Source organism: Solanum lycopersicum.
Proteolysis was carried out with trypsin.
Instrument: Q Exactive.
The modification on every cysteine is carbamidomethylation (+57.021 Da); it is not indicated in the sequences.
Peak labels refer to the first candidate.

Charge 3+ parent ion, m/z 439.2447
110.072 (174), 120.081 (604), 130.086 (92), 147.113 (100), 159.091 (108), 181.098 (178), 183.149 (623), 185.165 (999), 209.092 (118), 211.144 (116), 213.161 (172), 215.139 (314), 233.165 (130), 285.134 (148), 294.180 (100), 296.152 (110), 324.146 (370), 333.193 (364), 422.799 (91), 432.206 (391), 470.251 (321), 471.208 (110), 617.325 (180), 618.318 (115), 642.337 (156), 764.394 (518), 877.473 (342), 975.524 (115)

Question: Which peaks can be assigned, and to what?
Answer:
* 147.113 = y1 +K
* 333.193 = y2 +W
* 470.251 = y3 +H
* 617.325 = y4 +F
* 764.394 = y5 +F
* 877.473 = y6 +L
* 213.161 = b2 +VL
* 130.086 = y1-NH3
* 185.165 = a2
* 183.149 = internal PL-CO
* 211.144 = internal PL
* 285.134 = internal FH
* 296.152 = internal HW-CO
* 324.146 = internal HW
* 432.206 = internal FFH
* 110.072 = immonium H
* 120.081 = immonium F
* 159.091 = immonium W

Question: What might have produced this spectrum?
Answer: VLEPLFFHWK, 0.99

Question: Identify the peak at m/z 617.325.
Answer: That peak, m/z 617.325, is y4: the last 4 residues (FHWK), charge 1+.